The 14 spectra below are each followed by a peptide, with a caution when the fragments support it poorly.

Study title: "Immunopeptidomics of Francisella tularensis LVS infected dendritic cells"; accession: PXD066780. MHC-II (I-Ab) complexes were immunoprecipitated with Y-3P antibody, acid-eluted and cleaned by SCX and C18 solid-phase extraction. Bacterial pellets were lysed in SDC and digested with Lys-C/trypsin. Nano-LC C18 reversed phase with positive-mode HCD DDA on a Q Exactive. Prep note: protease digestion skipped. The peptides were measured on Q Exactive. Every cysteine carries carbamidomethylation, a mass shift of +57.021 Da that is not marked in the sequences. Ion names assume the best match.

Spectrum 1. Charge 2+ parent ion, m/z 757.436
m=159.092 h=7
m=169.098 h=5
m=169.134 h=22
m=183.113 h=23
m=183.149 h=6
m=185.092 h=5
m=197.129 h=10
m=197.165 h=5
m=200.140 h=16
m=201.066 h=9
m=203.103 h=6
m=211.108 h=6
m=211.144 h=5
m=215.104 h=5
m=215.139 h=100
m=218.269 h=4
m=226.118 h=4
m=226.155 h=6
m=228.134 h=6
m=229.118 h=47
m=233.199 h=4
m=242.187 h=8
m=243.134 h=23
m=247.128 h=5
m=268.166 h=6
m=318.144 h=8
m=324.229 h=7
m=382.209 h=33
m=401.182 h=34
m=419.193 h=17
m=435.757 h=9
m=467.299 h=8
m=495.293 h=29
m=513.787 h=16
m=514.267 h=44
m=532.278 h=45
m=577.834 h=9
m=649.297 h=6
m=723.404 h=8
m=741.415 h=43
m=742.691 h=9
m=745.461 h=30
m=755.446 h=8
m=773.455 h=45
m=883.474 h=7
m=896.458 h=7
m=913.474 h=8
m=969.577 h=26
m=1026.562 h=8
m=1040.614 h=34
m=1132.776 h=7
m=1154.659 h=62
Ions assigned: none made
Possible sequences: unidentified

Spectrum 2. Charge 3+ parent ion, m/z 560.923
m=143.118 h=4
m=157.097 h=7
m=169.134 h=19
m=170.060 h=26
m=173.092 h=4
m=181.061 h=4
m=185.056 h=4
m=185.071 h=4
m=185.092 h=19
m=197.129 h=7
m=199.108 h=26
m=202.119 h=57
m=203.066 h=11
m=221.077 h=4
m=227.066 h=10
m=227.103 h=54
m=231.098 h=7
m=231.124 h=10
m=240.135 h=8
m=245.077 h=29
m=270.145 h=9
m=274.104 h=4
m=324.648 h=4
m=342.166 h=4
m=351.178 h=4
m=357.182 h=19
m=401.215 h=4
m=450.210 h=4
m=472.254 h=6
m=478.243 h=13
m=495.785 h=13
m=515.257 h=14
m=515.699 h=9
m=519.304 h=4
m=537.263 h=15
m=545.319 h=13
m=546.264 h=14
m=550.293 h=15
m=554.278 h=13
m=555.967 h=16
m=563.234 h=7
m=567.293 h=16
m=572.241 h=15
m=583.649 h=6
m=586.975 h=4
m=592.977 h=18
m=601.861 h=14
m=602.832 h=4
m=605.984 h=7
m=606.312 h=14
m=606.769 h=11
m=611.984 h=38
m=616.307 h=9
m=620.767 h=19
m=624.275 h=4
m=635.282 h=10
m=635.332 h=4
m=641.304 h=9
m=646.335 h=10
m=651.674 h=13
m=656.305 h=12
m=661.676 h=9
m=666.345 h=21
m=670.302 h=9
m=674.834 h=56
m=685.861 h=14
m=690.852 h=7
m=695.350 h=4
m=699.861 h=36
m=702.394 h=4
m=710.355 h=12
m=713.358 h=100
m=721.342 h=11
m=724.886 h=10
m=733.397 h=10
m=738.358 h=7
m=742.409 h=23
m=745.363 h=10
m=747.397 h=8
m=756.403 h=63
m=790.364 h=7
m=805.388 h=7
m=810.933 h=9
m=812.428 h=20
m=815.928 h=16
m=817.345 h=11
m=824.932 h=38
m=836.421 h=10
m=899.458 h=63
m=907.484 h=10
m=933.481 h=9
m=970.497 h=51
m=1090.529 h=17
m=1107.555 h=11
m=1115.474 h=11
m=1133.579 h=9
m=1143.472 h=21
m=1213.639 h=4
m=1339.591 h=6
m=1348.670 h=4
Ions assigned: none made
Possible sequences: no reliable match

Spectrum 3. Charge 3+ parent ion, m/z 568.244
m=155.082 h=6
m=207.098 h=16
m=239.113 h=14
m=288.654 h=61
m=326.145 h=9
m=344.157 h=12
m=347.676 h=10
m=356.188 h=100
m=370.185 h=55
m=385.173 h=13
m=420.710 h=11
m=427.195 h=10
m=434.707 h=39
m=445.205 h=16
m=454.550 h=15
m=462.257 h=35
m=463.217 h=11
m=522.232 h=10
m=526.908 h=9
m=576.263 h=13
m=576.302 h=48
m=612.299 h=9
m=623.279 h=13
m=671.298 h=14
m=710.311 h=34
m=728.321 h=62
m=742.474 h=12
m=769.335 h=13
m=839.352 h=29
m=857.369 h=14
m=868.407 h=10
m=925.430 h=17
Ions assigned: none made
Possible sequences: no reliable match

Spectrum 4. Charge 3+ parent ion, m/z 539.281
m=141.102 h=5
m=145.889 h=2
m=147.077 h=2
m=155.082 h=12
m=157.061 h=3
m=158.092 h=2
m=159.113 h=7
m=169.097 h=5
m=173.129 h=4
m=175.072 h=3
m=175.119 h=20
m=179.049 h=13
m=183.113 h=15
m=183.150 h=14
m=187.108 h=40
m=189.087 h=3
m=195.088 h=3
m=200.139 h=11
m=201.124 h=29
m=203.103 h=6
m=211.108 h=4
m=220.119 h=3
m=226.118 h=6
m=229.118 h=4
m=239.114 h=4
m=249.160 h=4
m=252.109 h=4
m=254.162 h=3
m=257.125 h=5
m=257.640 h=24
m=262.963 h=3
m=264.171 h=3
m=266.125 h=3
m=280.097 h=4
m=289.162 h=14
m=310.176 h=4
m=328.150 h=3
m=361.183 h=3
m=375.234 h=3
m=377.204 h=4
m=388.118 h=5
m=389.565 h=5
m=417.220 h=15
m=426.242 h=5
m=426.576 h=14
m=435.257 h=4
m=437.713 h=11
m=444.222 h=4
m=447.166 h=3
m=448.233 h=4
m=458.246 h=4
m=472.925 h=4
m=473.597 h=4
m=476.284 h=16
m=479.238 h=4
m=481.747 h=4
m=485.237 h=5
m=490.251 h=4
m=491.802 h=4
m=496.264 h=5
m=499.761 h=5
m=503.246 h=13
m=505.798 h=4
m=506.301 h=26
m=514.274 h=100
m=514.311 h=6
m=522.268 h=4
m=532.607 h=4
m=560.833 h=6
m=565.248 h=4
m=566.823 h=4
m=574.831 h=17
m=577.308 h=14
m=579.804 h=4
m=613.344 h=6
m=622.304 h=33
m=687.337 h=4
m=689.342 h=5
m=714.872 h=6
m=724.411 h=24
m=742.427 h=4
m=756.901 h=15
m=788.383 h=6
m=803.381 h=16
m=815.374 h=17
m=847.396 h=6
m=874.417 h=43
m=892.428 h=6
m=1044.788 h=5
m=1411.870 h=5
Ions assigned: 175.12: y1; 289.16: y3; 417.22: y4; 514.27: y5; 257.64: y5^2; 724.41: y7; 496.26: y14^3; 229.12: b2; 892.43: b8; 158.09: y1-NH3; 211.11: b2-H2O; 310.18: b3-H2O; 689.34: b6-H2O; 803.38: b7-H2O; 874.42: b8-H2O; 437.71: b8-H2O^2; 201.12: a2; 479.24: int. VNQH
Possible sequences: {"EVVNQHNAPIPQGGR": 0.90}
Cleavages seen: 7 of 14
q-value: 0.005

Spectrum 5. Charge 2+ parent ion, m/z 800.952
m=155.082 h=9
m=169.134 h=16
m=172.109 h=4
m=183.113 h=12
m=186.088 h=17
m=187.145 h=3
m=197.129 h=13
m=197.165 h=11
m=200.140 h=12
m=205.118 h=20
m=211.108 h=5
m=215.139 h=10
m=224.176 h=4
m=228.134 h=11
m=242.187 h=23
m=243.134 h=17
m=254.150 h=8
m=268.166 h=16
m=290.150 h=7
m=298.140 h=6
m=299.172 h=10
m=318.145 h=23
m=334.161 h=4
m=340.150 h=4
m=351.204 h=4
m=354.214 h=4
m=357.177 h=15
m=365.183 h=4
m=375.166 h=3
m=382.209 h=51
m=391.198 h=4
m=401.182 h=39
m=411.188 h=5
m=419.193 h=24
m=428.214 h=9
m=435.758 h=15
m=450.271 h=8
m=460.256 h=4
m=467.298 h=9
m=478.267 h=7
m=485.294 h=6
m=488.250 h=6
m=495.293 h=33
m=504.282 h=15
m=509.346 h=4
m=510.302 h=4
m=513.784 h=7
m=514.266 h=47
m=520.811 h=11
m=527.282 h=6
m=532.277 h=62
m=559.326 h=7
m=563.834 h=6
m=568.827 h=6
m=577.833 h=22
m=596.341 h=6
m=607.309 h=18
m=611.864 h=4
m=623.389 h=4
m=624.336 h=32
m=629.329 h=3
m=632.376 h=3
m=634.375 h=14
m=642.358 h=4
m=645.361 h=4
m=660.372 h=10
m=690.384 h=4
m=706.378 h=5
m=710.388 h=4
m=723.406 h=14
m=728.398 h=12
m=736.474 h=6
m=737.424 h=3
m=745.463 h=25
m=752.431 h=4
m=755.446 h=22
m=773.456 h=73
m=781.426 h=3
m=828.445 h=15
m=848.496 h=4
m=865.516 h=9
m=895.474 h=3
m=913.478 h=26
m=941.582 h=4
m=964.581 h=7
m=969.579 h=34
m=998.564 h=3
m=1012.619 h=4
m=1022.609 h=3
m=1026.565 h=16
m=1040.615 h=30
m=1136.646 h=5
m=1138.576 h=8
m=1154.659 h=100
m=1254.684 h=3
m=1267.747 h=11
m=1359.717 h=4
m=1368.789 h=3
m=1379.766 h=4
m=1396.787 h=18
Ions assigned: none made
Possible sequences: unidentified

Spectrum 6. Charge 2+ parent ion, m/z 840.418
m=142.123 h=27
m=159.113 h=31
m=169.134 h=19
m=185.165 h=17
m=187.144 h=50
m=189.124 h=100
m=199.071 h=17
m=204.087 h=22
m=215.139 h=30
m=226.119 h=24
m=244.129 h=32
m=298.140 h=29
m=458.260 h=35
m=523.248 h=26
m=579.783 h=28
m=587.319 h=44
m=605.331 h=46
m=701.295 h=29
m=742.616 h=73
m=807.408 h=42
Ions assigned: none made
Possible sequences: no reliable match

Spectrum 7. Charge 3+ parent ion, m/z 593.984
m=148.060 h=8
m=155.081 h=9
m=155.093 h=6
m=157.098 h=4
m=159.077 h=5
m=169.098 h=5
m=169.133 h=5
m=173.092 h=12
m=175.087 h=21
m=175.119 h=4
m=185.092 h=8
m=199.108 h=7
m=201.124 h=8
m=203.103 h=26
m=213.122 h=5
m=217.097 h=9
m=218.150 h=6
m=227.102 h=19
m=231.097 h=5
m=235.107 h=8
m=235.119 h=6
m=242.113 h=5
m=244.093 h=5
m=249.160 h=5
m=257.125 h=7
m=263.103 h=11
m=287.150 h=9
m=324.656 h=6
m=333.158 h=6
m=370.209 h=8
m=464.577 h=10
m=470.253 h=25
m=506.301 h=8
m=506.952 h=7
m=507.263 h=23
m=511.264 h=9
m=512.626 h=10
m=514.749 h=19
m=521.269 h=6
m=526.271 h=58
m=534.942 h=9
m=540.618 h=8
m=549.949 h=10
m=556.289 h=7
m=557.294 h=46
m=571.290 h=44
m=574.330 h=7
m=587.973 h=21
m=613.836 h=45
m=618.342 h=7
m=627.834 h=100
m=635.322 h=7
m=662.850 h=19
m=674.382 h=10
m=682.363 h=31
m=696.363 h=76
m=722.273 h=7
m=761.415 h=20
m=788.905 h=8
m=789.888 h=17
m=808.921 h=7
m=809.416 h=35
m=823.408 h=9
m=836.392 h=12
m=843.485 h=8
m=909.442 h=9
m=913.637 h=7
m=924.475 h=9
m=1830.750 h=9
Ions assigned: none made
Possible sequences: unassigned

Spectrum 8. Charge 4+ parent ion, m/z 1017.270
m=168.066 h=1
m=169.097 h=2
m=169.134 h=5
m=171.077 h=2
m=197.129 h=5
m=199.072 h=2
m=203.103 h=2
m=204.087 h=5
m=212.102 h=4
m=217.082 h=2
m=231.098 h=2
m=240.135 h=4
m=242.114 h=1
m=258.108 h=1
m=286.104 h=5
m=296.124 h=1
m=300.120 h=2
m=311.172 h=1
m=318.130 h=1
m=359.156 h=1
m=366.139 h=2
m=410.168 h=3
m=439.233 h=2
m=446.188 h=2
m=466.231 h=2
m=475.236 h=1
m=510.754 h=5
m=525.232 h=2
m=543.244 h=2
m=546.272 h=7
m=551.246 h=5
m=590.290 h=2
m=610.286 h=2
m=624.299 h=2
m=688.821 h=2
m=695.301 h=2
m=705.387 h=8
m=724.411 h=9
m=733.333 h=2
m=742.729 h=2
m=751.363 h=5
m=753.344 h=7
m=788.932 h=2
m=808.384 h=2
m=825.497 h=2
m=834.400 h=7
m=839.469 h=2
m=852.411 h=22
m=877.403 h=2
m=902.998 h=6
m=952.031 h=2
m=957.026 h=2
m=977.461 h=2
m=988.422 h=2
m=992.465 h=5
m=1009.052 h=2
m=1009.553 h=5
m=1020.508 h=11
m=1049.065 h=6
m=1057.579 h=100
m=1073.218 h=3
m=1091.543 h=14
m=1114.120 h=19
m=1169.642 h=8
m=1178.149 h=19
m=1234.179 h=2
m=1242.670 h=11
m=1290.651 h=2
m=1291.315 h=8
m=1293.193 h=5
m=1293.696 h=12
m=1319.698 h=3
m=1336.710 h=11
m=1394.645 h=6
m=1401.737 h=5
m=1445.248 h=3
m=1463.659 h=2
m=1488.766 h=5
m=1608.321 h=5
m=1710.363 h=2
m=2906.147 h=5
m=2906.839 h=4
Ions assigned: none made
Possible sequences: unassigned

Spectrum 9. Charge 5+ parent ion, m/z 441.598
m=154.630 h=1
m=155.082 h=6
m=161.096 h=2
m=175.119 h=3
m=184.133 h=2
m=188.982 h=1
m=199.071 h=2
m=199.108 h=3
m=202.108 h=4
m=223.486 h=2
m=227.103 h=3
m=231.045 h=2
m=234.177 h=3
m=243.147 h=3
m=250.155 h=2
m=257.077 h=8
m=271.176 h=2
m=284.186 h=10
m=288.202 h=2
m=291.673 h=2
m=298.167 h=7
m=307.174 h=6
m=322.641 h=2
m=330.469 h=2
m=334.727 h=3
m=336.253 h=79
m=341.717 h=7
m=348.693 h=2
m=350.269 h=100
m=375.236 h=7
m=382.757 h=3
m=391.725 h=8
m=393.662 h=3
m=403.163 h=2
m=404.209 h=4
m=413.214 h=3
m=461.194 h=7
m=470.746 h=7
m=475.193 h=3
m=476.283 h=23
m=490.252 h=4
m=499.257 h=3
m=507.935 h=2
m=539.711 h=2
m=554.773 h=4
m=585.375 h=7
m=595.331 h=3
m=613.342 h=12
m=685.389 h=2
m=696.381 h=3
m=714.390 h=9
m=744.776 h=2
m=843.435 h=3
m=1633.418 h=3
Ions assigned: none made
Possible sequences: no peptide assigned

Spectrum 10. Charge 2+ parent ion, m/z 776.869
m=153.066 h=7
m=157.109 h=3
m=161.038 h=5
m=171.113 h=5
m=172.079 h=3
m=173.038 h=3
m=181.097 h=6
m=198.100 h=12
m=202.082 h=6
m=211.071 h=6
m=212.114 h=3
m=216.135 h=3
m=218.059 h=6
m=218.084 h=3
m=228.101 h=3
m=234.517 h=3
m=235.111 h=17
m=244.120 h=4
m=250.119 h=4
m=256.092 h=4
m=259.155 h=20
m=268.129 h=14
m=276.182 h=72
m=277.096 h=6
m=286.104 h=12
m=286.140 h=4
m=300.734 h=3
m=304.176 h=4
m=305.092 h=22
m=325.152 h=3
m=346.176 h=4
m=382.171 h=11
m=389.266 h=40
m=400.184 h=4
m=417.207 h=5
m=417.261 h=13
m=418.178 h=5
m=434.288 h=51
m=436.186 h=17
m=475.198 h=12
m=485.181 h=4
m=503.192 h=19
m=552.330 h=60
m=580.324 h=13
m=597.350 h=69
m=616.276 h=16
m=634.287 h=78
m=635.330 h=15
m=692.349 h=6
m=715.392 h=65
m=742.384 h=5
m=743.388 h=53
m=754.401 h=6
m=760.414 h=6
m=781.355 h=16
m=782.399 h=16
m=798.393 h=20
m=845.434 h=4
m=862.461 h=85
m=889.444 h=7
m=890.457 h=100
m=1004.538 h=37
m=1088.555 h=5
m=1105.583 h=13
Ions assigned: none made
Possible sequences: no peptide assigned

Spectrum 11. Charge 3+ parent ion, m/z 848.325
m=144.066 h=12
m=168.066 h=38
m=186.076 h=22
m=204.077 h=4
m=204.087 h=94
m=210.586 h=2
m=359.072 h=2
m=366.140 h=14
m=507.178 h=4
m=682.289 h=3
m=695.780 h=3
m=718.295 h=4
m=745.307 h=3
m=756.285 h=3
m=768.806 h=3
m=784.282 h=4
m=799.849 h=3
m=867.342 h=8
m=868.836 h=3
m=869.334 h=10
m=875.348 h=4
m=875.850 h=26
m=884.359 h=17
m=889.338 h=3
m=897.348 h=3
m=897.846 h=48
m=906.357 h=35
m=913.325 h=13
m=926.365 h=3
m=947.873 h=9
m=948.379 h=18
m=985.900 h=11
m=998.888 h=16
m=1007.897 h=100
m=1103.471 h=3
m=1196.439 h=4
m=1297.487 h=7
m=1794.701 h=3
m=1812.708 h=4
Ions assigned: none made
Possible sequences: unknown

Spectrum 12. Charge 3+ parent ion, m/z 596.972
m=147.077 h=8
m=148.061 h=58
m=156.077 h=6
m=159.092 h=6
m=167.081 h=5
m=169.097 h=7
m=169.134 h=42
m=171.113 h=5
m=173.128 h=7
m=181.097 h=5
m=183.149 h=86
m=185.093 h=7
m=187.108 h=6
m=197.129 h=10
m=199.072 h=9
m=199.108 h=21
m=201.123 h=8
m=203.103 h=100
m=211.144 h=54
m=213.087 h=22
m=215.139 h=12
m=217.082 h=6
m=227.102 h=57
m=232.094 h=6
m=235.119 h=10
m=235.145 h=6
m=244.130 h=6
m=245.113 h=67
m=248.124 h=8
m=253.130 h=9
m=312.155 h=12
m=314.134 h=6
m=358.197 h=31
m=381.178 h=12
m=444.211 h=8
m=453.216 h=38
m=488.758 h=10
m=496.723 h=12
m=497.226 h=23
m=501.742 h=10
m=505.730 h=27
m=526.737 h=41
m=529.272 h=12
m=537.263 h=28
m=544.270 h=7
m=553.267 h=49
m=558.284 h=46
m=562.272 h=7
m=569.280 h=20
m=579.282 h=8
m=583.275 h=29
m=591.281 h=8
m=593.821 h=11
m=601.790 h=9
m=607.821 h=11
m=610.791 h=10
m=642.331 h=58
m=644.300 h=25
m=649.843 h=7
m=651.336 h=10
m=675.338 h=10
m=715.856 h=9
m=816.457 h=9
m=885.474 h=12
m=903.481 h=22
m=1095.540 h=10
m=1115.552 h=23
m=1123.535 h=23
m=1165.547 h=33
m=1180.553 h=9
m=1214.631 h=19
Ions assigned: 148.06: y1; 245.11: y2; 358.20: y3; 1115.55: y10; 1214.63: y11; 215.14: b2; 227.10: y2-H2O; 197.13: b2-H2O
Possible sequences: {"LTCLSVNDISLQSLPE": 0.85, "other": 0.15}
Cleavages seen: 6 of 15
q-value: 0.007

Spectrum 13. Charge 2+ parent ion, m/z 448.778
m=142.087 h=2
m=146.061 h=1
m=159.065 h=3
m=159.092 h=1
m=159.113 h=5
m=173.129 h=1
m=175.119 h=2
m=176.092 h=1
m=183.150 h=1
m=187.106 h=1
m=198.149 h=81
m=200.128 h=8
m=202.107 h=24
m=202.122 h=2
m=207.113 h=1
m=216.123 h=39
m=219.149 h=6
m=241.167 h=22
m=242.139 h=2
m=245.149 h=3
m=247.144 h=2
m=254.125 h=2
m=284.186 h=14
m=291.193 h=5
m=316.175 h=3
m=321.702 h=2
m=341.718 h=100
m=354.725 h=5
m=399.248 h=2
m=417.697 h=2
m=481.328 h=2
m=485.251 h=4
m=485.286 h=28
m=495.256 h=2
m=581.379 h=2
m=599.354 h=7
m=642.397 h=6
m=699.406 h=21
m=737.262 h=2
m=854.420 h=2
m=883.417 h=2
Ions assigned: none made
Possible sequences: unidentified

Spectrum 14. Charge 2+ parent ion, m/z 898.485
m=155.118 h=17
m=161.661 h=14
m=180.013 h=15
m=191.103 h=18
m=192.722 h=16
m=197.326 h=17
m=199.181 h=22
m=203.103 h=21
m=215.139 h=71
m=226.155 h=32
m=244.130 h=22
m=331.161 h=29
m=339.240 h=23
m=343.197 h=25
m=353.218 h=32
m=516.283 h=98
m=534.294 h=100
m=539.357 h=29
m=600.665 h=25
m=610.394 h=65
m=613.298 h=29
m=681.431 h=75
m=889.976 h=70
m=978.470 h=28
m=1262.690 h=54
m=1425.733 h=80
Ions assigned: none made
Possible sequences: not identified